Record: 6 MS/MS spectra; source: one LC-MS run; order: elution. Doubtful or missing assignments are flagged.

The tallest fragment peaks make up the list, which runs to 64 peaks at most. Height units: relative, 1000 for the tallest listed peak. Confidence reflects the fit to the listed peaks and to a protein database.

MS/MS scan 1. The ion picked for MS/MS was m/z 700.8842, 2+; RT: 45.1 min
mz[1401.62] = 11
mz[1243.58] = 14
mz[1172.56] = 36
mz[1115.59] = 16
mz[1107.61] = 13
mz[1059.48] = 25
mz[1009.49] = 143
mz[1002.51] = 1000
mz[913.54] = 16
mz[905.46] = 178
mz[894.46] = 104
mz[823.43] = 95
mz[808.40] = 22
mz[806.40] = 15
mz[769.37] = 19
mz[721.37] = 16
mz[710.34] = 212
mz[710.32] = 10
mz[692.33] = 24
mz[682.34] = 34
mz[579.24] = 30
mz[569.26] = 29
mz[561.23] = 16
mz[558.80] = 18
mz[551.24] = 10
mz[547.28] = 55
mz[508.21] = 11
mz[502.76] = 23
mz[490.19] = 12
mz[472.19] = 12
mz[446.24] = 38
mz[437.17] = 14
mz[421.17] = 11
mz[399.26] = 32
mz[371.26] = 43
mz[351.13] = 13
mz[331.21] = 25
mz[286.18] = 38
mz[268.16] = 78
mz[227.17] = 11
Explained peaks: 721.37 -> y7 | 808.40 -> y8 +S | 905.46 -> y9 +P | 1002.51 -> y10 +P | 1115.59 -> y11 +L | 286.18 -> b3 +VSV | 399.26 -> b4 +L | 268.16 -> b3-H2O | 371.26 -> a4 | 569.26 -> int(PPSSAE)
Assignment: VSVLPPSSAEISSK
Assignment confidence: 90%
Mods: none; Molecular formula: C61H105N15O22; Backbone bonds with an ion: 5 of 13; Neutral mass: 1399.754 Da; Residues the ladder does not order: V1-V3, S8-K14
Likely co-fragmented peptide: ASAYDAIYTDGVR (2+), giving 331.21 -> y3 | 446.24 -> y4 | 547.28 -> y5 | 579.24 -> b6 | 710.34 -> y6 | 823.43 -> y7 | 894.46 -> y8 | 1009.49 -> y9 | 1172.56 -> y10

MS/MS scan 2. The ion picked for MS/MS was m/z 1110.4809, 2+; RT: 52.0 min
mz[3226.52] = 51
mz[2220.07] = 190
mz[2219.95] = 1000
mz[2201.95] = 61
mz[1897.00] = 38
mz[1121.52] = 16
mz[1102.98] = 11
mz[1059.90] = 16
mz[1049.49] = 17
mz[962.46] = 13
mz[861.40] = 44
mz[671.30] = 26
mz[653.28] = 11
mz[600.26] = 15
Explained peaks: 861.40 -> y8 | 962.46 -> y9 +T | 1049.49 -> y10 +S | 2219.95 -> precursor
Assignment: LGDTGMYTC(cam)TASTPSGEASWK
Assignment confidence: 60%
Neutral mass: 2218.947 Da

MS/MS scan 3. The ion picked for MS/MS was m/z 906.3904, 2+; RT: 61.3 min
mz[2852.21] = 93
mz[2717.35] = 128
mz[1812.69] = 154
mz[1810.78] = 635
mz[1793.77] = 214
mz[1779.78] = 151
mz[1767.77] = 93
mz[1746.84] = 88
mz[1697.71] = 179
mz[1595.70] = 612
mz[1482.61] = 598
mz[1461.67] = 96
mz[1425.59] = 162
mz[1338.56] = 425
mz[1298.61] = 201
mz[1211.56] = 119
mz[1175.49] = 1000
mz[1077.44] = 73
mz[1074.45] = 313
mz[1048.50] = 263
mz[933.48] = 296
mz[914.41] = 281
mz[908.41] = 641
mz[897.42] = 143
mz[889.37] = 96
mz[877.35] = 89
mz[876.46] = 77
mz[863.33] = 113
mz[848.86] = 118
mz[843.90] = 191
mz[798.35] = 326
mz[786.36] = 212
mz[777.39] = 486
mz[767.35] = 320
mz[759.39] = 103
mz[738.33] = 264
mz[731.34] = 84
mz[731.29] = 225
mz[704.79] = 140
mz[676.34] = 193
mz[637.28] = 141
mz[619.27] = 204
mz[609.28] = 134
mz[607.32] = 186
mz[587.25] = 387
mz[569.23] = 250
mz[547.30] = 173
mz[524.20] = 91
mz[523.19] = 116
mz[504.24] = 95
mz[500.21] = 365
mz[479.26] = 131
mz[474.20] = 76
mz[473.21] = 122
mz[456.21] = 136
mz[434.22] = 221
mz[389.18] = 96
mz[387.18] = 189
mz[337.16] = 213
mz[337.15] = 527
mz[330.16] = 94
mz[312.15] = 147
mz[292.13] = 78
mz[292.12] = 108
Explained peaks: 479.26 -> y4 | 607.32 -> y5 +Q | 767.35 -> y6 +C(cam) | 914.41 -> y7 +F | 1074.45 -> y8 +C(cam) | 1175.49 -> y9 +T | 1338.56 -> y10 +Y | 1425.59 -> y11 +S | 1482.61 -> y12 +G | 1595.70 -> y13 +I | 798.35 -> y13++ | 848.86 -> y14++ +T | 330.16 -> b3 +DTI | 387.18 -> b4 +G | 637.28 -> b6 +SY | 738.33 -> b7 +T | 704.79 -> y11-NH3++ | 312.15 -> b3-H2O | 456.21 -> b5-H2O | 619.27 -> b6-H2O | 609.28 -> a6
Assignment: DTIGSYTC(cam)FC(cam)QQGFK
Assignment confidence: 99%
Mods: carbamidomethylation on C8 and carbamidomethylation on C10; Molecular formula: C78H114N20O26S2; Backbone bonds with an ion: 11 of 14; Neutral mass: 1810.766 Da; Residues the ladder does not order: Q12-K15

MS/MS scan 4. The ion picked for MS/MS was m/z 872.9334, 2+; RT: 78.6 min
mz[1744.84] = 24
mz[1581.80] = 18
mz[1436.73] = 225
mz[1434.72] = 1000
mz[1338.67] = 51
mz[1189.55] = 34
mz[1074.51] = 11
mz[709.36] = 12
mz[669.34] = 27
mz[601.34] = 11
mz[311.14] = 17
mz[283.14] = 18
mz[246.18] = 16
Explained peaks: 246.18 -> y2 +VK | 669.34 -> y11++ | 1434.72 -> y12 +P | 1581.80 -> y13 +F | 311.14 -> b2 +YF | 709.36 -> y12-NH3++ | 283.14 -> a2 | 1744.84 -> precursor
Assignment: YFPPSFEFQQIDVK
Assignment confidence: 90%
Mods: none; Molecular formula: C85H117N17O23; Backbone bonds with an ion: 4 of 13; Neutral mass: 1743.852 Da; Residues the ladder does not order: P4-D12, V13-K14

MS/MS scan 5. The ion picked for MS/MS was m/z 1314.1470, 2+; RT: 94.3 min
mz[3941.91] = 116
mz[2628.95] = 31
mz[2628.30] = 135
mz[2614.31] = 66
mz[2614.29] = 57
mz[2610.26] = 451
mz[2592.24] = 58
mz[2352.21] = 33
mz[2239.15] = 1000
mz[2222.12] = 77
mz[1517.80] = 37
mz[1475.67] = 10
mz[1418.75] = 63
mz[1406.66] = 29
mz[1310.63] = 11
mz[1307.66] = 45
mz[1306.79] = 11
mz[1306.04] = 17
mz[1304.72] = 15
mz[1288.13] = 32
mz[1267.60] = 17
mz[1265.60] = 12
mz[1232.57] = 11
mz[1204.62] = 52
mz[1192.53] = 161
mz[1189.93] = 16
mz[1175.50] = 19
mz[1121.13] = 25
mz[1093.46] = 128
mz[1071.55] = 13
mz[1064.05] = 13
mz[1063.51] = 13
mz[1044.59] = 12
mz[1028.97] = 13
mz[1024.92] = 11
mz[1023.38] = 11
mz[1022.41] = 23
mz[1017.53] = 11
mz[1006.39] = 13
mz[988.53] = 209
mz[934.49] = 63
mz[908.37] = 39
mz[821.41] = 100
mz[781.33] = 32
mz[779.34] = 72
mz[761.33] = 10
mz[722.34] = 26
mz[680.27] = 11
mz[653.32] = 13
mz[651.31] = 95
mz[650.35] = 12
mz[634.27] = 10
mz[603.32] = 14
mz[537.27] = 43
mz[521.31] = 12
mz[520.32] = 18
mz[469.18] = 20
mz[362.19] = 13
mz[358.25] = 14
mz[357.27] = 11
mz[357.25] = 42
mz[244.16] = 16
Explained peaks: 244.16 -> y2 +PK | 357.25 -> y3 +L | 520.32 -> y4 +Y | 988.53 -> y8 | 1204.62 -> y10 +SE | 1418.75 -> y12 +IT | 1517.80 -> y13 +V | 1071.55 -> y19++ | 2239.15 -> y20 +P | 2352.21 -> y21 +I | 2222.12 -> y20-NH3 | 680.27 -> b6-NH3 | 779.34 -> b7-NH3 | 908.37 -> b8-NH3 | 1022.41 -> b9-NH3 | 1093.46 -> b10-NH3 | 1192.53 -> b11-NH3 | 1406.66 -> b13-NH3 | 537.27 -> int(PPNVE) | 651.31 -> int(PPNVEN)
Assignment: C(cam)DIPPNVENAVITSEPEELYLPK
Assignment confidence: 90%
Mods: carbamidomethylation on C1; Molecular formula: C116H183N27O40S; Backbone bonds with an ion: 10 of 22; Neutral mass: 2626.279 Da; Residues the ladder does not order: C1-D2, P5-A10, I12-T13, S14-E15, P16-L19, P22-K23

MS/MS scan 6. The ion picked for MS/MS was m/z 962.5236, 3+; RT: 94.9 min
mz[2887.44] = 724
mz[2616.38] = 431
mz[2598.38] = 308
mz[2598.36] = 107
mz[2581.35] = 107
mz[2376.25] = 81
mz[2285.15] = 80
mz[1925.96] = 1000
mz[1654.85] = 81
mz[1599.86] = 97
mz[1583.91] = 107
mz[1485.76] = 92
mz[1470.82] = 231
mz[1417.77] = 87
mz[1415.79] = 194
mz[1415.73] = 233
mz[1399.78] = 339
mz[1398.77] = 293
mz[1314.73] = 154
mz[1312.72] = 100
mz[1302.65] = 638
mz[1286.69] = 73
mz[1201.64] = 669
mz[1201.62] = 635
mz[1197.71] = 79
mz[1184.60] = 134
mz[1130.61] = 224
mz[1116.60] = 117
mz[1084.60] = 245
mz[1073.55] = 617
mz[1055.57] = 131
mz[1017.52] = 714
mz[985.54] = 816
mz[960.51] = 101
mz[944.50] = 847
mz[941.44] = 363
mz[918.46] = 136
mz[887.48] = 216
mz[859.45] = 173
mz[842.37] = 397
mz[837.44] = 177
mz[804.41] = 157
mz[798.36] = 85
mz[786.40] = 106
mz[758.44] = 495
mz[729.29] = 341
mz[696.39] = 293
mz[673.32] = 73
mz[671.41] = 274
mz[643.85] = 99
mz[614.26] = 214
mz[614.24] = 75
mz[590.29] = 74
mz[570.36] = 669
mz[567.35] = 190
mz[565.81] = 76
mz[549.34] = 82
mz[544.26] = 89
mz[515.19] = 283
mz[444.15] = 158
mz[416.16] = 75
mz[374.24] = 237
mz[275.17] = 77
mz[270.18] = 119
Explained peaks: 374.24 -> y3 +VQK | 570.36 -> y5 +PV | 671.41 -> y6 +T | 758.44 -> y7 +S | 887.48 -> y8 +E | 944.50 -> y9 +G | 1073.55 -> y10 +E | 1201.62 -> y11 +Q | 1302.65 -> y12 +T | 1415.73 -> y13 +L | 1599.86 -> y15 +IA | 2616.38 -> y24 | 270.18 -> b3 +GLV | 567.35 -> b6 +PTV | 696.39 -> b7 +E | 859.45 -> b8 +Y | 960.51 -> b9 +T | 1286.69 -> b12 +INV | 1399.78 -> b13 +I | 1470.82 -> b14 +A | 1583.91 -> b15 +L | 1184.60 -> y11-NH3 | 2598.36 -> y24-H2O | 549.34 -> b6-H2O | 1055.57 -> b10-H2O | 590.29 -> int(PTVEY)
Assignment: GLVPTVEYTINVIALTQEGESTPVVQK
Assignment confidence: 99%
Mods: none; Molecular formula: C129H213N31O43; Backbone bonds with an ion: 17 of 26; Source protein: Fibronectin (LOC109104153, A0A9Q9ZTC2); Neutral mass: 2884.549 Da; Residues the ladder does not order: G1-V3, P4-V6, I10-V12, P23-V24, V25-K27

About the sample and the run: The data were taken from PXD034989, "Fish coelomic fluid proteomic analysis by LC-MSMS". The proteins had been digested by trypsin. These spectra were measured on timsTOF Pro.